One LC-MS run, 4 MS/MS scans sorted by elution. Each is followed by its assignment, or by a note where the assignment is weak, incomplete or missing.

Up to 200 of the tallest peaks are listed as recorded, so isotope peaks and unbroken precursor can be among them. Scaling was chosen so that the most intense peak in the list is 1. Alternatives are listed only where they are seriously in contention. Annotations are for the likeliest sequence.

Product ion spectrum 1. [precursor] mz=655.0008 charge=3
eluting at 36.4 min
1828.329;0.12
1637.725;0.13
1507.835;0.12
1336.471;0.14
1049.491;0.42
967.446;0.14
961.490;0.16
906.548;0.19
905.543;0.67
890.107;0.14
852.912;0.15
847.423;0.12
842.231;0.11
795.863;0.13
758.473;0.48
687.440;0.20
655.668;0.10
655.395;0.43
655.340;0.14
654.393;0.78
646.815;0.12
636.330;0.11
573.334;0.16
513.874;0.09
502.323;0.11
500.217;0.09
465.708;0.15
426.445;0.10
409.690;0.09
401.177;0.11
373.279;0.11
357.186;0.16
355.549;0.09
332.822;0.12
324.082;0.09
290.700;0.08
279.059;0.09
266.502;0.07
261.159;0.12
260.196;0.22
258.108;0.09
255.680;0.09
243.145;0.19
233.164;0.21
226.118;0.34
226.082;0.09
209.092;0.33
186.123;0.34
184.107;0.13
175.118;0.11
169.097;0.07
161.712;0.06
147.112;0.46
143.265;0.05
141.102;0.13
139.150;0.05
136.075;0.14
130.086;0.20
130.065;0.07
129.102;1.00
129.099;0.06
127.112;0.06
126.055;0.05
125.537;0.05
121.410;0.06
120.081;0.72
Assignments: 120.08 immonium F, 129.10 y(1)-H2O, 130.09 y(1)-NH3, 147.11 y(1), 226.12 b(2)-NH3, 243.15 b(2), 260.20 y(2), 357.19 b(3), 373.28 y(3), 401.18 b(7)(2+), 502.32 y(4), 687.44 y(5), 758.47 y(6), 795.86 b(13)(2+), 905.54 y(7), 906.55 y(7) iso1
Proposed sequence: NKNQDSNQEFAK(+57.02)ELLK
Assignment confidence: fair

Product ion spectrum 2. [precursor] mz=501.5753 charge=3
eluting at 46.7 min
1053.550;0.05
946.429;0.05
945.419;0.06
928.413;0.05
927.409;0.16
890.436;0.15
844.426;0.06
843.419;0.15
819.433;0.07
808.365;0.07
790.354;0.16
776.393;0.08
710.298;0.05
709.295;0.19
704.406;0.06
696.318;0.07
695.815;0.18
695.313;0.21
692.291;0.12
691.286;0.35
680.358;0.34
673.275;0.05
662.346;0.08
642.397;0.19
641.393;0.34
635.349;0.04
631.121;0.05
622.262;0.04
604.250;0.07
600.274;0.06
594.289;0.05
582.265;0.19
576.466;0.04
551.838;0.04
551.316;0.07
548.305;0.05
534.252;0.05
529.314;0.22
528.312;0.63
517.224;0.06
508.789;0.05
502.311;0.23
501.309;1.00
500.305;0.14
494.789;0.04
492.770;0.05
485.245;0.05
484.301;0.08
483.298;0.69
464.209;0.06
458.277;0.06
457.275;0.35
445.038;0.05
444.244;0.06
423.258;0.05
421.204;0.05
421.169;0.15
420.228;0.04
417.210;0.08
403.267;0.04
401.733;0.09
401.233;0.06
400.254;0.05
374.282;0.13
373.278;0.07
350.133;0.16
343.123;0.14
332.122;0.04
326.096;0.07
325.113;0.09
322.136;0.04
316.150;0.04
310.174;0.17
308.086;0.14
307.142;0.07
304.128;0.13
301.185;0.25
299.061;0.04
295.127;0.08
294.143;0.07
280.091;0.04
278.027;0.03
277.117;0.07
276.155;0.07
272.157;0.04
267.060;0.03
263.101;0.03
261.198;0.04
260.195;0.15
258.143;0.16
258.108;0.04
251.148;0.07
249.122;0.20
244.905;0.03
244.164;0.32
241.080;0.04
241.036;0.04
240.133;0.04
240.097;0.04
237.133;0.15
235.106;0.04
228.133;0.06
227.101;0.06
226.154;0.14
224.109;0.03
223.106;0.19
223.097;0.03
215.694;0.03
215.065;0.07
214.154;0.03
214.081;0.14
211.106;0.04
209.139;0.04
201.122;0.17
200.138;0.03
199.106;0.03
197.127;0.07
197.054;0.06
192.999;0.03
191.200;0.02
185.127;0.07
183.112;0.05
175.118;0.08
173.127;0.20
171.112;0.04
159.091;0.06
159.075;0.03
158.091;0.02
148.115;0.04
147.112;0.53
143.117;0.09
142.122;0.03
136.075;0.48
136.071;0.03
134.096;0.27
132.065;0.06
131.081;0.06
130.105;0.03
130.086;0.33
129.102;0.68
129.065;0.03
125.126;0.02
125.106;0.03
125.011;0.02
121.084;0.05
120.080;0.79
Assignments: -
Proposed sequence: no confident match

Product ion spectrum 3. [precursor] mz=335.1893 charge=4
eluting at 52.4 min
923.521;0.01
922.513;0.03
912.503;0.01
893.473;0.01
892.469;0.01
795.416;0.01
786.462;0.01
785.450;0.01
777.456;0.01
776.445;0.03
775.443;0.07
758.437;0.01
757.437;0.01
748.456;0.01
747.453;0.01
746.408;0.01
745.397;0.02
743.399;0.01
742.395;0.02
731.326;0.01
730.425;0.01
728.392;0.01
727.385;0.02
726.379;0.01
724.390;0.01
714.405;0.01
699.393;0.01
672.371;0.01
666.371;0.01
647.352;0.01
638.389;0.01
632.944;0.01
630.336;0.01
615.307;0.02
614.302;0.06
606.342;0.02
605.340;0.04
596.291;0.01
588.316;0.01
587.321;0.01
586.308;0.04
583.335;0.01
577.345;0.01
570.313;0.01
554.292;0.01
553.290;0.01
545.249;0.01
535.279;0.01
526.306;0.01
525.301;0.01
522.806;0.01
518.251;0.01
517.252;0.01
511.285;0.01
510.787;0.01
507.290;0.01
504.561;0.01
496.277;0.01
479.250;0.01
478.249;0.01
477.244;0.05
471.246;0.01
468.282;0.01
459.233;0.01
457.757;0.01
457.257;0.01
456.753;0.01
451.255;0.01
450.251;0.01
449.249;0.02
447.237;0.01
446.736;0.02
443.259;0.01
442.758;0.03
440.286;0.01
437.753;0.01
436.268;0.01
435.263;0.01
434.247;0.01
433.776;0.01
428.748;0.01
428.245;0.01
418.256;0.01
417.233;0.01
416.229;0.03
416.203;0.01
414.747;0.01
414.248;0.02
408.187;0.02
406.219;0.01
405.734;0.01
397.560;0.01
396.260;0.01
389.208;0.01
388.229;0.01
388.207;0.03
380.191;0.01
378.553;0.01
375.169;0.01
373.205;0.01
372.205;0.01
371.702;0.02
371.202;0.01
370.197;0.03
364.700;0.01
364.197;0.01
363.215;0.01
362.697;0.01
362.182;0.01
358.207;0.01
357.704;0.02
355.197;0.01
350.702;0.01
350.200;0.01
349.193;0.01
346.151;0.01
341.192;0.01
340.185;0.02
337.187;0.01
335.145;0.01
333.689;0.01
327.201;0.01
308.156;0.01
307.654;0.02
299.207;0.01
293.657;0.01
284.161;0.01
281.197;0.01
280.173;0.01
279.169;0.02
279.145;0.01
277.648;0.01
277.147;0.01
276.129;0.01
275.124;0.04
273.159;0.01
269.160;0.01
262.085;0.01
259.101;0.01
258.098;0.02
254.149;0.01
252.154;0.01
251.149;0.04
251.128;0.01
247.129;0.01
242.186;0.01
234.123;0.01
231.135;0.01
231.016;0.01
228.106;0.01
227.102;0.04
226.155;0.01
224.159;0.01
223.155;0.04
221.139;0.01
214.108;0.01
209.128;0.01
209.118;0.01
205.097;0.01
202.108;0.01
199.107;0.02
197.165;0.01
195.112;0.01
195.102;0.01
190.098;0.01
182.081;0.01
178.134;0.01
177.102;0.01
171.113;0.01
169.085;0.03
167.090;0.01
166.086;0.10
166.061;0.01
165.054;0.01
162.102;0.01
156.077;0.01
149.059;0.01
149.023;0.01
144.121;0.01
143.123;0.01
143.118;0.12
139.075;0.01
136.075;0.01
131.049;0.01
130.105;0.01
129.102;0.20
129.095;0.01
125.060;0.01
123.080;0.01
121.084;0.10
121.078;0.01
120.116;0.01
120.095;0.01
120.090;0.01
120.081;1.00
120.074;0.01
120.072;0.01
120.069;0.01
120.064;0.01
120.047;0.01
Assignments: 120.08 immonium F, 143.12 internal-GI-CO, 144.12 internal-GI-CO iso1, 166.09 y(1), 167.09 y(1) iso1, 171.11 internal-GI, 177.10 a(2), 199.11 internal-PE-CO, 205.10 b(2), 223.16 internal-IH-CO, 224.16 internal-IH-CO iso1, 226.16 internal-KP, 227.10 internal-PE, 228.11 internal-PE iso1, 242.19 internal-IK, 247.13 internal-HH-CO, 251.15 internal-IH, 252.15 internal-IH iso1, 275.12 internal-HH, 276.13 internal-HH iso1, 277.15 y(4)(2+), 277.65 y(4)(2+) iso1, 279.17 y(2), 280.17 y(2) iso1, 299.21 internal-GIK, 337.19 internal-KPE-H2O, 340.19 internal-PEI, 341.19 internal-PEI iso1, 355.20 internal-KPE, 362.18 internal-EIH-H2O, 378.55 y(9)(3+), 380.19 internal-EIH, 388.21 internal-IHH, 389.21 internal-IHH iso1, 396.26 internal-GIKP, 397.56 y(10)(3+), 416.23 y(3), 417.23 y(3) iso1, 446.74 y(7)(2+), 447.24 y(7)(2+) iso1, 468.28 internal-IKPE, 477.24 internal-PEIH, 478.25 internal-PEIH iso1, 479.25 internal-PEIH iso2, 510.79 y(8)(2+), 511.29 y(8)(2+) iso1, 517.25 internal-EIHH, 518.25 internal-EIHH iso1, 535.28 y(4)-H2O, 553.29 y(4), 554.29 y(4) iso1, 587.32 y(10)-NH3(2+), 614.30 internal-PEIHH, 615.31 internal-PEIHH iso1, 666.37 y(5), 672.37 b(6), 727.39 internal-PEIHHI, 728.39 internal-PEIHHI iso1, 785.45 b(7), 795.42 y(6), 892.47 y(7), 893.47 y(7) iso1, 922.51 b(8), 923.52 b(8) iso1
Proposed sequence: FGIKPEIHHIF
Assignment confidence: good

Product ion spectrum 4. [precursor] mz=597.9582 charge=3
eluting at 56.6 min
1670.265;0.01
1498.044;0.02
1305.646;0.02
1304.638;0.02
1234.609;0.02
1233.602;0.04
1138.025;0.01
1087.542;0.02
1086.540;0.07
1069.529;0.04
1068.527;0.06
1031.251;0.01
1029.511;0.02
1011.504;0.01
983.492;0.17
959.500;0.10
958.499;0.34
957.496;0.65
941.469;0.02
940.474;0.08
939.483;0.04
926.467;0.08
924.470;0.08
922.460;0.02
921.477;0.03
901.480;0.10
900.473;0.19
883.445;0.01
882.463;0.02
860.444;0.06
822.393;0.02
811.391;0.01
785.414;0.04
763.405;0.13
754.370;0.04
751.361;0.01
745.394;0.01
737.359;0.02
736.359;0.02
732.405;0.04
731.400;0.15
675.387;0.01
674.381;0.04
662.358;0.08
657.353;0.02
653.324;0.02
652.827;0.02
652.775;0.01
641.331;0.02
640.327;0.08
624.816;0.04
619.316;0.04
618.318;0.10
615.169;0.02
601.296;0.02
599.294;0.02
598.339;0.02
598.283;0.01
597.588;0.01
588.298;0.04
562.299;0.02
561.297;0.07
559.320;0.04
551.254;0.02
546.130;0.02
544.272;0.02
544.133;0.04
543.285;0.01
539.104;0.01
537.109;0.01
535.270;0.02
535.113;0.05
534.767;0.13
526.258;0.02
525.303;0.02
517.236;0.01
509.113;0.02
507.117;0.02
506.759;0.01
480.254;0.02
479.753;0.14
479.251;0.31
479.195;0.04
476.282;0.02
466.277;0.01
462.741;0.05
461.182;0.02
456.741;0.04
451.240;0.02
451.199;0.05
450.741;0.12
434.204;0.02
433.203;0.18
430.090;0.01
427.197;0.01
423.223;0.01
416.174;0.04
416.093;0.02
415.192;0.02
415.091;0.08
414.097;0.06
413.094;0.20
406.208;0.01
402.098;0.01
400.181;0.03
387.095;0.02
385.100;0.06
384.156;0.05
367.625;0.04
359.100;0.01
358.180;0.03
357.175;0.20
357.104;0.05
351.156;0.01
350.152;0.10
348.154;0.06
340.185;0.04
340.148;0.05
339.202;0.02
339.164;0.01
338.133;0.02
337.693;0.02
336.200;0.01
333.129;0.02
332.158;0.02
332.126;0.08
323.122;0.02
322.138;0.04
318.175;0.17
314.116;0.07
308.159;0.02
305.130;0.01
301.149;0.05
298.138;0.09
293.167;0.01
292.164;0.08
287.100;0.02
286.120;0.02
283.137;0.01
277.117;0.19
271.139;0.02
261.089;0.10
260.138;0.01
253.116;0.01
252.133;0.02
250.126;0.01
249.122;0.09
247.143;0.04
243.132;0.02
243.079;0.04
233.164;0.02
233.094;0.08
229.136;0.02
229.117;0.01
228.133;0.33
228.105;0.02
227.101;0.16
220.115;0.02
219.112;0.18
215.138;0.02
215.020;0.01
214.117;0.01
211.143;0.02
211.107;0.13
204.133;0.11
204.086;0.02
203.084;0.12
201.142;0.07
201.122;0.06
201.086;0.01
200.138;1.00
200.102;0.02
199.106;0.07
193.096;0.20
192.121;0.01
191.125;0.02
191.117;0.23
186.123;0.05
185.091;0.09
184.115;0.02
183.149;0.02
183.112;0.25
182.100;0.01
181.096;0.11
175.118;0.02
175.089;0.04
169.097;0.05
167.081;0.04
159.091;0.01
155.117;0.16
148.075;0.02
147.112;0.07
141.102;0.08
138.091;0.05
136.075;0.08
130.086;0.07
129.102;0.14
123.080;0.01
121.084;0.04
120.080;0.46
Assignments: 120.08 immonium F, 121.08 immonium F iso1, 129.10 y(1)-H2O, 130.09 y(1)-NH3, 147.11 y(1), 175.09 internal-MA-CO, 186.12 y(2)-H2O, 191.12 internal-AF-CO, 192.12 internal-AF-CO iso1, 199.11 internal-EP-CO, 200.14 a(2), 201.14 a(2) iso1, 203.08 internal-MA, 204.09 internal-MA iso1, 204.13 y(2), 211.11 b(2)-NH3, 215.14 internal-LE-CO, 219.11 internal-AF, 220.12 internal-AF iso1, 227.10 internal-EP, 228.11 internal-EP iso1, 228.13 b(2), 229.14 b(2) iso1, 233.09 internal-EM-CO, 243.08 internal-EM-H2O, 243.13 internal-LE, 249.12 internal-FE-CO, 250.13 internal-FE-CO iso1, 261.09 internal-EM, 277.12 internal-FE, 287.10 internal-DNG, 301.15 y(3)-NH3, 314.12 internal-EMA-H2O, 318.18 y(3), 332.13 internal-EMA, 333.13 internal-EMA iso1, 337.69 y(6)(2+), 339.16 b(3)-H2O, 340.15 b(3)-NH3, 348.15 internal-AFE, 350.15 internal-MAF, 351.16 internal-MAF iso1, 357.18 b(3), 358.18 b(3) iso1, 415.19 y(4)-H2O, 416.17 y(4)-NH3, 433.20 y(4), 434.20 y(4) iso1, 479.20 internal-EMAF, 479.25 y(8)(2+), 479.75 y(8)(2+) iso1, 480.25 y(8)(2+) iso2, 525.30 internal-PE(+57.02)IK, 534.77 y(9)-H2O(2+), 535.27 y(9)-H2O(2+) iso1, 543.29 y(5)-H2O, 544.27 y(5)-NH3, 561.30 y(5), 562.30 y(5) iso1, 640.33 internal-PE(+57.02)IKD, 641.33 internal-PE(+57.02)IKD iso1, 652.83 y(11)(2+), 653.32 y(11)(2+) iso1, 657.35 y(6)-NH3, 674.38 y(6), 675.39 y(6) iso1, 754.37 internal-PE(+57.02)IKDN, 860.44 y(7), 939.48 y(8)-H2O, 940.47 y(8)-NH3, 957.50 y(8), 958.50 y(8) iso1, 959.50 y(8) iso2, 1068.53 y(9)-H2O, 1069.53 y(9)-H2O iso1, 1086.54 y(9), 1087.54 y(9) iso1, 1233.60 y(10), 1234.61 y(10) iso1, 1304.64 y(11), 1305.65 y(11) iso1
Proposed sequence: NLEMAFEPE(+57.02)IKDNGK
Assignment confidence: fair
Runners-up: NLEMAFEPEIK(+57.02)DNGK (speculative)
The doubt is over which residue is modified.

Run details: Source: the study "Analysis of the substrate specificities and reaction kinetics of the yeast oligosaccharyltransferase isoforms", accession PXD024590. Species of origin: Saccharomyces cerevisiae. Immunopurified OST complexes (Ost4-1D4 tag) digested by FASP with trypsin; for site occupancy, peptides deglycosylated with EndoH; C18 ZipTip desalting; nanoLC C18 on Q Exactive, HCD data-dependent MS/MS (400–2000 m/z for occupancy, 800–2000 m/z for glycoprofiling). The peptides come from proteins digested with trypsin. Run on Q Exactive, fragmented with HCD.